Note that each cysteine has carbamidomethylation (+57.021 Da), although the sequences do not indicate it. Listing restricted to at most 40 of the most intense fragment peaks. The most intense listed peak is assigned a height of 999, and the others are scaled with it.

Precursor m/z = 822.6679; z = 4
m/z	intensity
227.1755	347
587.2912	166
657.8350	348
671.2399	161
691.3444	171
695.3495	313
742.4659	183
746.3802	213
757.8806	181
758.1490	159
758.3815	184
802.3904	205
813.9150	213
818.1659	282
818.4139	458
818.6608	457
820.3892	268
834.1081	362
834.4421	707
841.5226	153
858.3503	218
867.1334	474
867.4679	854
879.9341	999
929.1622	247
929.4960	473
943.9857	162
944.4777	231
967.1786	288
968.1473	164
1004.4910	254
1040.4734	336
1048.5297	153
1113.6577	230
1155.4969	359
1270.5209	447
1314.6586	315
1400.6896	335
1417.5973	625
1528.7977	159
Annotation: y5+ (695.3495); y8+ +PPD (1004.4910); y11+ +PGR (1314.6586); y11++ (657.8350); y13++ +AE (757.8806); y15++ +PF (879.9341); y16++ +K (943.9857); y22+++ (834.1081); y23+++ +V (867.1334); y24+++ +W (929.1622); y25+++ +N (967.1786); b13+ (1400.6896); b14+ +K (1528.7977); b6-NH3+ (671.2399); p-NH3++++ (818.1659); y13++ M+1 (758.3815); p-NH3++++ M+1 (818.4139); p-NH3++++ M+2 (818.6608); y22+++ M+1 (834.4421); y23+++ M+1 (867.4679); y24+++ M+1 (929.4960)
Possible sequences:
- SGDQNWVSVSRAIKPFAEPGRPPDWFSQK via the M+1 peak - fairly high
Modifications: none | Share of listed intensity explained: 62% | Cleavages seen: 10 of 28 | Organism: Homo sapiens | Stretches of unproven order: S1-Q4, S8-I13, P15-F16, A17-E18, P19-R21, P22-D24, W25-K29

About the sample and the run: The biological source of the sample is Homo sapiens. Sample details: strain: U2OS; treatment: hydroxyurea; time: 24 h; extract: His10-SUMO-2 conjugate purification (denaturing). enzyme=trypsin. Fragmentation technique: HCD.